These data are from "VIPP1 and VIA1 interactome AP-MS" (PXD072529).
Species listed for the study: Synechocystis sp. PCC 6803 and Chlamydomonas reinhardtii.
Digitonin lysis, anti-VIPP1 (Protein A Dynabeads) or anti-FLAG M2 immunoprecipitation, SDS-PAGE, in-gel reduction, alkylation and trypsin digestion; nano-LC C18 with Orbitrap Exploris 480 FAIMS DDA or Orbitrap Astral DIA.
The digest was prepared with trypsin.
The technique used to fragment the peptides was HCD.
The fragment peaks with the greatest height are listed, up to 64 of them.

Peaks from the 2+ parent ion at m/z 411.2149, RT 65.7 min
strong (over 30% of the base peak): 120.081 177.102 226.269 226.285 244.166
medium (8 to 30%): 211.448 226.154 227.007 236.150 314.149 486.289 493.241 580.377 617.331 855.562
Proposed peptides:
#1 GFMELPK (prob. 98%)
Modified residues: none | Monoisotopic mass: 820.4153 Da | Precursor error: -0.1 ppm | Intensity explained: 49% | Bond coverage: 3 of 6 | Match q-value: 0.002 | Protein: RNA helicase (CHLRE_07g329150v5, A0A2K3DJQ8) | Location: 616-622 | Protein's organism: Chlamydomonas reinhardtii | Neutral mass: 820.415 Da | Residues whose order the peaks leave open: G1-F2, E4-L5, P6-K7
Interpreted peaks:
ion	m/z
y2	244.166
a2	177.102
Imm-F	120.081
y5	617.331
y2-H2O	226.154
y4	486.289